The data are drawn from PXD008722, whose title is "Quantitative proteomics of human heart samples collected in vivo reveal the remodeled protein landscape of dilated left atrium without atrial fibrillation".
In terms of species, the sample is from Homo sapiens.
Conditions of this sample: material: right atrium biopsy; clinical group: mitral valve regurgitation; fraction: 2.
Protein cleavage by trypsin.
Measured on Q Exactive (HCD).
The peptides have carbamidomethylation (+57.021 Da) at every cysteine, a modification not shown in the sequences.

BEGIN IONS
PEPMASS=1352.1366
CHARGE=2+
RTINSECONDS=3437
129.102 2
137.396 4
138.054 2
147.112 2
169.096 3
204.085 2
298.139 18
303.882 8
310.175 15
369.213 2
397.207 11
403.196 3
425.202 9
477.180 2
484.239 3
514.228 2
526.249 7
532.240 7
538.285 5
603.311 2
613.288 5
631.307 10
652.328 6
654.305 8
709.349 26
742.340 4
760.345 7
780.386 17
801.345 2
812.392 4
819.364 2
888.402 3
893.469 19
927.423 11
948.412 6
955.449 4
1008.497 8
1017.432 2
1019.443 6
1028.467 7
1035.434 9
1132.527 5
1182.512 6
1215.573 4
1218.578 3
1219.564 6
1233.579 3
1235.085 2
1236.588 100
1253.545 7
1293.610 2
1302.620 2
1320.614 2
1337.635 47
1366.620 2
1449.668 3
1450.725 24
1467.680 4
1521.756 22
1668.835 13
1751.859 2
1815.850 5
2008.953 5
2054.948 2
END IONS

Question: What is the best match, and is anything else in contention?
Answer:
* FSPAEVEQM[Oxidation]FALTPMDLAGNIDYK | firm, 99%

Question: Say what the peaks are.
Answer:
y1+	147.11
y2+	310.18
y3+	425.20
y4+	538.29
y5+	652.33
y6+	709.35
y7+	780.39
y8+	893.47
y9+	1008.50
y11+	1236.59
y12+	1337.64
y13+	1450.73
y14+	1521.76
y15+	1668.84
y16+	1815.85
y22++	1235.09
b4+	403.20
b5+	532.24
b6+	631.31
b7+	760.35
b8+	888.40
b9+	1035.43
b10+	1182.51
b11+	1253.55
b12+	1366.62
b13+	1467.68
y1-H2O+	129.10
y11-H2O+	1218.58
y11-NH3+	1219.56
y12-NH3+	1320.61
y16-CH4SO+	1751.86
y18-CH4SO+	2008.95
y18-H2O+	2054.95
y18-NH3++	1028.47
b5-H2O+	514.23
b7-H2O+	742.34
b9-H2O+	1017.43
b13-H2O+	1449.67
a6+	603.31
internal PA	169.10
internal PAE	298.14
internal PAEV	397.21
internal PAEVE	526.25
internal PAEVEQ	654.31

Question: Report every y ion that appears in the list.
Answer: y1, y2, y3, y4, y5, y6, y7, y8, y9, y11, y12, y13, y14, y15, y16 and y22.